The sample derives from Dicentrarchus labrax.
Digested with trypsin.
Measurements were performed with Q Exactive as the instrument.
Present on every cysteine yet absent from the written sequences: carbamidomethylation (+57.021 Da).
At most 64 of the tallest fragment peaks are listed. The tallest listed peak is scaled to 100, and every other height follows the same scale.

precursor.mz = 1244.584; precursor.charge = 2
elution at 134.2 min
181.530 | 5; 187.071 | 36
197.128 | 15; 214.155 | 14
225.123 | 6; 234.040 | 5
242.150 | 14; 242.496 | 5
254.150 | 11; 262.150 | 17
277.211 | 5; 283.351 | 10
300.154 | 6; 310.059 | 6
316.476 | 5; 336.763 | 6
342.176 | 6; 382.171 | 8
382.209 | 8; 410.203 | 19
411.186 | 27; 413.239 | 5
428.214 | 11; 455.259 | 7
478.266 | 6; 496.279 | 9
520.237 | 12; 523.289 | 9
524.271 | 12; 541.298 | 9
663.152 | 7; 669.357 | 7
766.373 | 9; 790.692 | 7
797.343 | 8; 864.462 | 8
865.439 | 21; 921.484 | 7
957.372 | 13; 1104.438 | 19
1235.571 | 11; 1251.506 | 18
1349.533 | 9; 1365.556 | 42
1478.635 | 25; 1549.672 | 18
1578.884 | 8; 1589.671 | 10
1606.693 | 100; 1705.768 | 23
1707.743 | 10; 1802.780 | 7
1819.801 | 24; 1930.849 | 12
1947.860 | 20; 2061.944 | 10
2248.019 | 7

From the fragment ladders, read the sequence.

The 2+ precursor ion, m/z 1244.584, has neutral mass 2487.153 Da.

y series, read from the C-terminus, beginning at water plus a proton (19.018):
y2 262.150: +243.132 = maybe D + K, or R + S; order not shown
y4 520.237: +258.087 = perhaps E + E
y6 797.343: +277.106 = maybe N + Y; order not shown
y7 957.372: +160.029 = C(+57.02)
y8 1104.438: +147.066 = F
y9 1251.506: +147.068 = F
y10 1365.556: +114.050 = N
y11 1478.635: +113.079 = L/I
y12 1549.672: +71.037 = A
y13 1606.693: +57.021 = G
y14 1705.768: +99.075 = V
y15 1819.801: +114.033 = N
y16 1947.860: +128.059 = Q
Interval from the last y ion to the full peptide (MH+): 540.30 = a gap of unknown composition

b ladder (N-terminus first), start = proton (1.007):
b2 242.150: +241.143 = maybe L/I + Q; order not shown
b 428.214: +186.064 = maybe W, or A + D, or E + G; order not shown
b 541.298: +113.084 = L/I
b 669.357: +128.059 = Q

Together the steps give [241.143][186.064]LQNVGALNFFC[277.106][258.087][243.132], with each open stretch written as its mass. Each L may be isoleucine.

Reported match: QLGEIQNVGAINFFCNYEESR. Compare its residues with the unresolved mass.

QL accounts for the 241.143 gap (calc. 241.143).
GE accounts for the 186.064 gap (calc. 186.064).
NY accounts for the 277.106 gap (calc. 277.106).
EE accounts for the 258.087 gap (calc. 258.085).
SR accounts for the 243.132 gap (calc. 243.133).
Whole peptide: calculated 2487.149 Da, measured 2487.153.

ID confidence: secure, 99%
Labelled peaks: 187.07 is internal GE | 214.16 is a2 | 225.12 is b2-NH3 | 242.15 is b2 | 262.15 is y2 | 300.15 is internal LGE | 342.18 is internal QNV | 410.20 is b4-H2O | 411.19 is b4-NH3 | 413.24 is internal LGEI | 428.21 is b4 | 455.26 is internal IQNV | 520.24 is y4 | 523.29 is b5-H2O | 524.27 is b5-NH3 | 541.30 is b5 | 669.36 is b6 | 766.37 is b7-NH3 | 797.34 is y6 | 864.46 is b8-H2O | 865.44 is b8-NH3 | 921.48 is b9-H2O | 957.37 is y7 | 1104.44 is y8 | 1235.57 is p-H2O 2+ | 1251.51 is y9 | 1365.56 is y10 | 1478.64 is y11 | 1549.67 is y12 | 1589.67 is y13-NH3 | 1606.69 is y13 | 1705.77 is y14 | 1802.78 is y15-NH3 | 1819.80 is y15 | 1930.85 is y16-NH3 | 1947.86 is y16